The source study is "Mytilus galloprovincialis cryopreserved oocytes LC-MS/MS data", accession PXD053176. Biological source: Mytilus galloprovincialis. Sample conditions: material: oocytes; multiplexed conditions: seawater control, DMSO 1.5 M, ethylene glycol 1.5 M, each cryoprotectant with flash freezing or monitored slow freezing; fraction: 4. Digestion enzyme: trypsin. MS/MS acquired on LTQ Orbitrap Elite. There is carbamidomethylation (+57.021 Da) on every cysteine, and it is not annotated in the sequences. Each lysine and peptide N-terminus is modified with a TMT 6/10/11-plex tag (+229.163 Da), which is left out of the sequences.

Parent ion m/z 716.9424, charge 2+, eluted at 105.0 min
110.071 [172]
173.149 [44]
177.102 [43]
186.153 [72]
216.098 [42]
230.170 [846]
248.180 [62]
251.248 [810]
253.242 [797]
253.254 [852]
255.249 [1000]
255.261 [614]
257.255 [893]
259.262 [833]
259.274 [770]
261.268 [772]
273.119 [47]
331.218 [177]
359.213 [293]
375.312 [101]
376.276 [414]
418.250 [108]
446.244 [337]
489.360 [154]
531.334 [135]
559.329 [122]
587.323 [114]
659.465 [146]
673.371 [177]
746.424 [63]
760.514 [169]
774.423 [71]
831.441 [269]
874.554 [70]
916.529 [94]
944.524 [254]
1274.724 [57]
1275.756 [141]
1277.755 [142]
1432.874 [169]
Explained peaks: y1 at 376.276, y2 at 489.360, y4 at 659.465, y5 at 760.514, y6 at 874.554, b1 at 359.213, b2 at 446.244, b3 at 559.329, b4 at 673.371, b5 at 774.423, b6 at 831.441, b7 at 944.524, a1 at 331.218, a2 at 418.250, a3 at 531.334, a5 at 746.424, a7 at 916.529, precursor at 1432.874, internal NTG at 273.119, cleaved tag at 230.170
Peptide matches:
1. ESINTGLIK 0.99
Mods: only the fixed ones | Molecular formula: C58[13C]8H115N13[15N]2O19 | Calculated mass: 1431.8703 Da | Precursor mass error: -0.0 ppm | Explained intensity: 33% | Measured neutral mass: 1431.870 Da | Residues whose order the peaks leave open: none